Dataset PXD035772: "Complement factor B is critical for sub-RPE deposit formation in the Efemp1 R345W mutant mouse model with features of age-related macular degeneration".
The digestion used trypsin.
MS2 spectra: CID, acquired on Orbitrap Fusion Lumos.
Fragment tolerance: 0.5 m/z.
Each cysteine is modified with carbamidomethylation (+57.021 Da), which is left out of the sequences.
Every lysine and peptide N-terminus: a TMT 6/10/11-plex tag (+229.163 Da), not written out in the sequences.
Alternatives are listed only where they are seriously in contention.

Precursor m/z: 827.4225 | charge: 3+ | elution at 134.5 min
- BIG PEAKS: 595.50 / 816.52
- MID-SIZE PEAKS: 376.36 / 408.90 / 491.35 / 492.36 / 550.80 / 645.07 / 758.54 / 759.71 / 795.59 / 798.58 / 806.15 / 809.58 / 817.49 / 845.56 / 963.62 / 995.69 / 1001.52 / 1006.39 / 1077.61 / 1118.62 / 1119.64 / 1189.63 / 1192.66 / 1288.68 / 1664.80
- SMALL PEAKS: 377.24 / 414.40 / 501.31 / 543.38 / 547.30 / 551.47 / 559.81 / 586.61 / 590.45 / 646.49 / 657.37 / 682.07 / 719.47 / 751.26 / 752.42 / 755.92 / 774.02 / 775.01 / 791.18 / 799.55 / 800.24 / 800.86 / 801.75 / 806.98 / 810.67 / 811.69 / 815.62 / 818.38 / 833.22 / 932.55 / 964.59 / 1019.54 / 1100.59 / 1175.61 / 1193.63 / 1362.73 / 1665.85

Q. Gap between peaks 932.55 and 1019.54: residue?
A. A gap of 86.99 fits serine (S), residue mass 87.03.

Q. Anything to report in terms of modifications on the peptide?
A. No.

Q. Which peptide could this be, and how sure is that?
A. SPENTSSSVAVDNFPEVDK (0.99)

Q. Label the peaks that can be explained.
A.
mz,ion
816.52,y5
595.50,b10++
1118.62,b9
550.80,b9-H2O++
645.07,b11++
809.58,y13-H2O++
408.90,y5++
491.35,y2
1189.63,b10
1192.66,y8
963.62,y6
995.69,b17++
759.71,b13++
1001.52,b8-H2O
798.58,y5-H2O
1288.68,b11
376.36,y1
758.54,b5
1664.80,b14
845.56,b6
1119.64,b9 iso1
1077.61,y7
1019.54,b8
414.40,b2
590.45,y3
1665.85,b14 iso1
559.81,b9++
682.07,y10++
1175.61,y8-NH3
1100.59,b9-H2O
1193.63,y8 iso1
932.55,b7
657.37,b4
719.47,y4
646.49,y9++
543.38,b3
964.59,y6 iso1
1362.73,y10